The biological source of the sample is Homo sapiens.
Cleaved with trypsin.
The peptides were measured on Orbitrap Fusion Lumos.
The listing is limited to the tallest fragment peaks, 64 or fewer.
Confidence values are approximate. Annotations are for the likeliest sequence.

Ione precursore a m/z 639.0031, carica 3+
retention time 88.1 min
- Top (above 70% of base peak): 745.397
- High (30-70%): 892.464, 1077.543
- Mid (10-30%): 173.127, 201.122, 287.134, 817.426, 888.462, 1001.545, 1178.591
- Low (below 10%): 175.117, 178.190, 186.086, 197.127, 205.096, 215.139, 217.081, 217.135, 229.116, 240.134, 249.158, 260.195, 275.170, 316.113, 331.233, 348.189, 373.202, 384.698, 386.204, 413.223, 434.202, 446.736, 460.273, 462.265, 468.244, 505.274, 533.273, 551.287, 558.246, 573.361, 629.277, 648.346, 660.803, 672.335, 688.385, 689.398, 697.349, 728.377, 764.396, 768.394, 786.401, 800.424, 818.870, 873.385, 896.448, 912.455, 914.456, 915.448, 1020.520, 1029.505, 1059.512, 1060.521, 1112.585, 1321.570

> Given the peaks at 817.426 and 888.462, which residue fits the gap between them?
The two peaks differ by 71.036; this matches alanine (A), residue mass 71.037.

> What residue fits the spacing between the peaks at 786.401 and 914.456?
For a gap of 128.055, the match is glutamine (Q), with residue mass 128.059.

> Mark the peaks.
y2 (260.195), y3 (331.233), y4 (460.273), y5 (573.361), y6 (688.385), y7 (817.426), y8 (888.462), y9 (1001.545), b7 (786.401), b8 (914.456), b13(2+) (728.377), y10-17 (1112.585), b4-18 (468.244), b6-18 (697.349), b7-18 (768.394), b7-18(2+) (384.698), b8-18 (896.448), b9-18(2+) (505.274), a2 (215.139), int AED (316.113)

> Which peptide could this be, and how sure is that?
EIKDTQAQLAEDIEALK [secure]
Looks chimeric with: VTGQFPWSSLR, charge 2, m/z 639.33; its peaks: y1 (175.117), b2 (201.122), b4 (386.204), y4 (462.265), b5 (533.273), y5 (648.346), y6 (745.397), y7 (892.464), y8 (1020.520), y9 (1077.543), y10 (1178.591)